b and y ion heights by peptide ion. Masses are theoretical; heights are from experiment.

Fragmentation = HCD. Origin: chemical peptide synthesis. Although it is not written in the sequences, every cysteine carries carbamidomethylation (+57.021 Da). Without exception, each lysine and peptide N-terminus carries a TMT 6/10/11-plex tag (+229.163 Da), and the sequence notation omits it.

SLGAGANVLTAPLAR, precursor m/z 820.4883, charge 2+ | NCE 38
175.12		719 <y1>;
246.16		80 <y2>;
317.20		999 <b1>;
430.29		480 <b2>;
456.29		470 <y4>;
487.31		470 <b3>;
527.33		200 <y5>;
558.34		320 <b4>;
615.37		280 <b5>;
628.38		260 <y6>;
686.40		280 <b6>;
741.46		230 <y7>;
800.45		889 <b7>;
840.53		80 <y8>;
899.51		509 <b8>;
954.57		220 <y9>;
1012.60		260 <b9>;
1025.61		90 <y10>;
1082.63		330 <y11>;
1113.65		150 <b10>;
1153.67		170 <y12>;
1184.68		170 <b11>;
1210.69		569 <y13>;
1323.77		270 <y14>;
1465.86		50 <b14>

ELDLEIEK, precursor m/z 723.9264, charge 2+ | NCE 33
359.21		659 <b1>;
376.28		649 <y1>;
472.30		260 <b2>;
505.32		310 <y2>;
587.32		999 <b3>;
618.40		300 <y3>;
700.41		140 <b4>;
747.45		140 <y4>;
829.45		220 <b5>;
860.53		320 <y5>;
942.53		90 <b6>;
975.56		100 <y6>;
1071.58		90 <b7>;
1088.64		100 <y7>

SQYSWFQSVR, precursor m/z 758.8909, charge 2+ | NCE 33
175.12		999 <y1>;
317.20		500 <b1>;
445.26		500 <b2>;
608.32		333 <b3>;
636.35		166 <y5>;
695.36		500 <b4>;
822.43		166 <y6>;
881.44		500 <b5>;
909.46		333 <y7>;
1028.50		333 <b6>

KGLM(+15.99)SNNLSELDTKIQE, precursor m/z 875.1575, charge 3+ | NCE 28
148.06		42 <y1>;
276.12		135 <y2>;
294.22		42 <b1 2+>;
379.27		62 <b3 2+>;
389.20		94 <y3>;
452.79		125 <b4 2+>;
496.30		52 <b5 2+>;
538.31		42 <y7 2+>;
553.33		177 <b6 2+>;
587.43		104 <b1>;
610.35		759 <b7 2+>;
646.35		31 <y9 2+>;
666.89		999 <b8 2+>;
702.89		375 <y10 2+>;
710.41		448 <b9 2+>;
774.93		708 <b10 2+>;
831.47		427 <b11 2+>;
847.51		583 <y5>;
888.98		541 <b12 2+>;
939.51		73 <b13 2+>;
962.54		427 <y6>;
1075.62		281 <y7>;
1118.13		94 <b14 2+>;
1174.68		125 <b15 2+>;
1204.66		208 <y8>;
1291.69		416 <y9>;
1404.78		73 <y10>

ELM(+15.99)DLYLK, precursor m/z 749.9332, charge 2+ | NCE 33
359.21		999 <b1>;
376.28		989 <y1>;
472.30		460 <b2>;
489.36		460 <y2>;
619.33		60 <b3>;
652.42		330 <y3>;
734.36		290 <b4>;
765.51		559 <y4>;
847.44		70 <b5>;
880.53		120 <y5>;
1010.51		70 <b6>;
1027.57		30 <y6>;
1123.59		40 <b7>;
1140.65		40 <y7>

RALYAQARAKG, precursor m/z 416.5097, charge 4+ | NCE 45
193.64		849 <b1 2+>;
229.16		230 <b2 2+>;
285.70		300 <b3 2+>;
366.24		180 <y5 2+>;
367.23		460 <b4 2+>;
386.27		290 <b1>;
387.23		130 <b8 3+>;
402.75		629 <b5 2+>;
430.27		140 <y6 2+>;
433.30		609 <y2>;
457.31		130 <b2>;
465.79		669 <y7 2+>;
466.78		999 <b6 2+>;
502.30		470 <b7 2+>;
504.33		789 <y3>;
547.32		350 <y8 2+>;
570.39		170 <b3>;
639.38		130 <y10 2+>;
733.46		220 <b4>;
804.49		240 <b5>

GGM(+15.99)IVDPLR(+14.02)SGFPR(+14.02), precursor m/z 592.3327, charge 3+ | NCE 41
189.13		70 <y1>;
286.19		20 <y2>;
287.19		20 <b1>;
344.21		40 <b2>;
479.29		999 <y8 2+>;
490.28		40 <y4>;
491.25		40 <b3>;
577.31		120 <y5>;
604.33		20 <b4>;
642.87		10 <y11 2+>;
716.39		20 <y12 2+>;
818.43		30 <b6>